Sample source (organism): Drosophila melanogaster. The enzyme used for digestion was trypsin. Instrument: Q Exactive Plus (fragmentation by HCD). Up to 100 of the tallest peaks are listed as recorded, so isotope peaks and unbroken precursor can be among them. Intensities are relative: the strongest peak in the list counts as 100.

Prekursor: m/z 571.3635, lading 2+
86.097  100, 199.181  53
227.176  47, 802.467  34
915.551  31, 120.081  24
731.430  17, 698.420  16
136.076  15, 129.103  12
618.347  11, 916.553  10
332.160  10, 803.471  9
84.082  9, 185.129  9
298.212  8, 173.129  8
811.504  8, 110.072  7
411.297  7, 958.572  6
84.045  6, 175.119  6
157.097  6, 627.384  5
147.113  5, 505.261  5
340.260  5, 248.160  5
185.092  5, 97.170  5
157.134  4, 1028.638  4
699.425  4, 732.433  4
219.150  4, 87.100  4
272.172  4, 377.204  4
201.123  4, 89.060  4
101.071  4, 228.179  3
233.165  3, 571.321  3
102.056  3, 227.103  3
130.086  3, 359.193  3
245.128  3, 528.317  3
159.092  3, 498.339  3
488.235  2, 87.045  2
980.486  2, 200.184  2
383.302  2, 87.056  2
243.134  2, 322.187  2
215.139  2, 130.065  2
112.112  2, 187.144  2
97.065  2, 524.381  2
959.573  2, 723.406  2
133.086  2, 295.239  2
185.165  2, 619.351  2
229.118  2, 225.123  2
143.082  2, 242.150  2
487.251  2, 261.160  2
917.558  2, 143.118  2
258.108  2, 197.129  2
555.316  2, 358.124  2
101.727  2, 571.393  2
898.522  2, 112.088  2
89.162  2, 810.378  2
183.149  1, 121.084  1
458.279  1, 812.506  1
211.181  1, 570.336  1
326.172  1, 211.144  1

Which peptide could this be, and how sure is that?
LLIALLQETK, 99%

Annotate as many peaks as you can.
84.045 immonium E-H2O
84.082 immonium K-NH3
86.097 immonium L/I
87.100 immonium L/I+i
101.071 immonium Q
102.056 immonium E
129.103 y1-H2O
130.086 y1-NH3
147.113 y1
157.134 internal IA-CO
185.129 internal IA
199.181 a2
200.184 a2+i
227.176 b2
228.179 b2+i
242.150 internal LQ
248.160 y2
258.108 internal QE
298.212 internal LIA
340.260 b3
359.193 y3-H2O
377.204 y3
383.302 a4
411.297 b4
458.279 y8^2
487.251 y4-H2O
488.235 y4-NH3
505.261 y4
524.381 b5
618.347 y5
619.351 y5+i
731.430 y6
732.433 y6+i
802.467 y7
803.471 y7+i
898.522 y8-NH3
915.551 y8
916.553 y8+i
917.558 y8+2i
1028.638 y9

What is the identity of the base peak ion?
m/z 86.097 represents immonium L/I, namely the immonium ion of leucine or isoleucine.

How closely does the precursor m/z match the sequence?
By calculation the m/z is 571.3632, which means an error of +0.6 ppm.